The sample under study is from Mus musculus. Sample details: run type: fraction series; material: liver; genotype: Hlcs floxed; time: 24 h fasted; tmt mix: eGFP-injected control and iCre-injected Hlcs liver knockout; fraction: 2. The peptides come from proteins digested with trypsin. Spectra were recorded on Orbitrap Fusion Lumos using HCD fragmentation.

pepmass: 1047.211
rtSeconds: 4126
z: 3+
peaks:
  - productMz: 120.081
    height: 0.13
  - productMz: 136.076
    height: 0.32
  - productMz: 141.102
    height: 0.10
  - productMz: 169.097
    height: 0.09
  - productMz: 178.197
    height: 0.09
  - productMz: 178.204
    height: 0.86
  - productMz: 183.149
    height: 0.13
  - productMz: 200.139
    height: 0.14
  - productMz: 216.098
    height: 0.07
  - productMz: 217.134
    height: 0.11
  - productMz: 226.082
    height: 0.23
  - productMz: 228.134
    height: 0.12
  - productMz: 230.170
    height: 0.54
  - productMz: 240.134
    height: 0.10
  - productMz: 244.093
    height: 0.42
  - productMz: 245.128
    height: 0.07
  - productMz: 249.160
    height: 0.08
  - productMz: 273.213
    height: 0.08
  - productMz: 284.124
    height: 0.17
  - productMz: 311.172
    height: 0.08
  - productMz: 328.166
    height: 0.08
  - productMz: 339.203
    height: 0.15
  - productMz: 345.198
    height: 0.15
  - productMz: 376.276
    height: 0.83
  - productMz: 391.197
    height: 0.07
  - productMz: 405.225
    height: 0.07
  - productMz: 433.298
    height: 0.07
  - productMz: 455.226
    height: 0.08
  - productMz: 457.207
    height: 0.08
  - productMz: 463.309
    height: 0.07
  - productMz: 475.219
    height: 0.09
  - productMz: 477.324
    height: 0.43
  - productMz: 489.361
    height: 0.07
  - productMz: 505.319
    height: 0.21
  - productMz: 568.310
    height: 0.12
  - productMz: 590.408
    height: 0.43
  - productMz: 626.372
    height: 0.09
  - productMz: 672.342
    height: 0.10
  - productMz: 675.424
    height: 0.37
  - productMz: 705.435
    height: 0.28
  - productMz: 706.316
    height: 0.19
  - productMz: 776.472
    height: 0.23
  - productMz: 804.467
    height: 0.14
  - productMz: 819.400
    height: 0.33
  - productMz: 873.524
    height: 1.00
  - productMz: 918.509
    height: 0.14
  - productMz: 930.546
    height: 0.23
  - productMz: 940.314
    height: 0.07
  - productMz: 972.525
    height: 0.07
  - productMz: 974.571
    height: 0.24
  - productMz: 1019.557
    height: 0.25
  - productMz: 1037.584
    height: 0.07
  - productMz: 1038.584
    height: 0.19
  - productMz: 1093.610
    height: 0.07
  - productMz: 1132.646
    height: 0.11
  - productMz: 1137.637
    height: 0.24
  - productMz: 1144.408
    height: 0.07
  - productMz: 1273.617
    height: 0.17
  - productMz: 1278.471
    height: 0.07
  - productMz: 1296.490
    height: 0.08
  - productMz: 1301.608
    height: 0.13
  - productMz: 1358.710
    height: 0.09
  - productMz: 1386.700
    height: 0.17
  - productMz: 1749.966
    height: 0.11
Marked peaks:
376.276: y1 +K[TMT6plex]
505.319: y2 +E
675.424: y4 +GL
804.467: y5 +E
918.509: y6 +N
1019.557: y7 +T
1132.646: y8 +L
706.316: b7
819.400: b8 +I
1273.617: b13
1386.700: b14 +I
1358.710: a14
284.124: int(EPG)
405.225: int(PGHI)
455.226: int(PGSVN)
475.219: int(PFTE)
568.310: int(PGSVNI)
120.081: F immonium
230.170: tag ion
Candidate: DGIEPGHIPGSVNIPFTEFLTNEGLEK[TMT6plex] (very likely)
Molecular formula: C139[13C]4H220N33[15N]O45; Monoisotopic mass: 3138.6076 Da; Share of listed intensity explained: 34%; From protein: 3-mercaptopyruvate sulfurtransferase (Mpst, Q99J99); Position in protein: 198-224